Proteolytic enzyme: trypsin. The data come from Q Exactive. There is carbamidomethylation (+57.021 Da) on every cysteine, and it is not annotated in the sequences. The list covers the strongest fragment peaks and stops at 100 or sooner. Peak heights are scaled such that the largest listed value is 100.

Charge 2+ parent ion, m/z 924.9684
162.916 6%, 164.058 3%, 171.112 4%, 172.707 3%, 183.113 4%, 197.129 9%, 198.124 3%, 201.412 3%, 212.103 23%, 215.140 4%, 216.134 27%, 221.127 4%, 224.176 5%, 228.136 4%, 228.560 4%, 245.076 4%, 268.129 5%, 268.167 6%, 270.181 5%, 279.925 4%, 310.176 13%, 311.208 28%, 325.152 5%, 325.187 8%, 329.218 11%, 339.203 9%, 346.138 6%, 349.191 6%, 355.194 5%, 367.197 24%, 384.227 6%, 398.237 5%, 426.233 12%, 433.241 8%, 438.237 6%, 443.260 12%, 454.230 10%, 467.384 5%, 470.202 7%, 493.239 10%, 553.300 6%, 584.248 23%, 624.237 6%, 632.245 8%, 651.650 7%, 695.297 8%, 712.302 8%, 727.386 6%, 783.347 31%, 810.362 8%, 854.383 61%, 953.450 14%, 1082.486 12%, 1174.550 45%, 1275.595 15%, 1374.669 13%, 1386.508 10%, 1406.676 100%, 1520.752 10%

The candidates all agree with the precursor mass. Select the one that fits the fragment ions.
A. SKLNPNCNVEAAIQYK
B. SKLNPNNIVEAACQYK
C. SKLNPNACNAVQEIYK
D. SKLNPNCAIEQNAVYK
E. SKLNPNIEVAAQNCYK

The peptide is SKLNPNIEVAAQNCYK (E). b and y ions matched: 6 for A, 6 for B, 5 for C, 5 for D and 12 for E.

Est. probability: 99%
What each peak is:
171.112 int(VA)
198.124 b2-H2O
212.103 int(NP)
216.134 b2
228.136 int(LN)
310.176 y2
311.208 b3-H2O
325.187 int(LNP)
329.218 b3
426.233 b4-NH3
443.260 b4
454.230 int(PNIE)
470.202 y3
553.300 int(PNIEV)
584.248 y4
712.302 y5
783.347 y6
854.383 y7
953.450 y8
1082.486 y9
1406.676 y12